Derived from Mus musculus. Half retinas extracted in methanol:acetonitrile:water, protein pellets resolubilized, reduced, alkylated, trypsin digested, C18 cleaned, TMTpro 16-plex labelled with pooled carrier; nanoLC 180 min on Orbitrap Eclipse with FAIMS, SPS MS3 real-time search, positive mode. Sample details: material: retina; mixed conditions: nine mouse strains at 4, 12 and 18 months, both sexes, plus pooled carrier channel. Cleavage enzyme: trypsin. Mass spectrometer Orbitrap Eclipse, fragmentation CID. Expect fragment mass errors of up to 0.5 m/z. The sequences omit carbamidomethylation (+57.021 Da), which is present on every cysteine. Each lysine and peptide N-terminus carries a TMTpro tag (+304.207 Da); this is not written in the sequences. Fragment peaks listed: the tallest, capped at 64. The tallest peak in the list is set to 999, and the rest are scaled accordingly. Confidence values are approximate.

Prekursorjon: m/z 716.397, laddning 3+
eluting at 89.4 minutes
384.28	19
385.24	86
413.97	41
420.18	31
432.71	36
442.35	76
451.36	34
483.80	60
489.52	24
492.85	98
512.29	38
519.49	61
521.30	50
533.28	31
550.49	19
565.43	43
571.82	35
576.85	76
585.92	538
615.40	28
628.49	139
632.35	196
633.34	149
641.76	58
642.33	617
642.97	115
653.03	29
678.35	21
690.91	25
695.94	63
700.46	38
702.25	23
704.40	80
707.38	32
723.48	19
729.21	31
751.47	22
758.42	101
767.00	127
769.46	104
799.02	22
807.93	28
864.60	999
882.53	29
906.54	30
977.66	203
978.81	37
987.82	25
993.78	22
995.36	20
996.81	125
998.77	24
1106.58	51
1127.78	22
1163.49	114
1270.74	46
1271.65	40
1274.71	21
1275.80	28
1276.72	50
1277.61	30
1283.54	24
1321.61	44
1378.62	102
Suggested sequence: TILHGGTGELPSFITGSR 99%
Modified residues: only the fixed ones | Molecular formula: C89[13C]7H156N24[15N]2O29 | Calculated monoisotopic mass: 2146.1707 Da | Share of listed intensity explained: 66% | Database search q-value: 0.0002 | From protein: Aryl-hydrocarbon-interacting protein-like 1 (Aipl1, Q924K1) | Residues: 15-32 | Taxon: Mus musculus | Neutral mass: 2146.169 Da | Residues the ladder does not order: T1-I2, S12-F13, T15-R18
Peak assignments: y4 420.18, y5 533.28, y8^2 432.71, y9 977.66, y9^2 489.52, y10 1106.58, y11 1163.49, y13 1321.61, y14 1378.62, y15^2 758.42, b2 519.49, b3 632.35, b4 769.46, b4^2 385.24, b6^2 442.35, b7^2 492.85, b8^2 521.30, b9^2 585.92, b10^2 642.33, b11^2 690.91, b13^2 807.93, b4-H2O 751.47, b14^2 or y8 864.60, y9 13C 978.81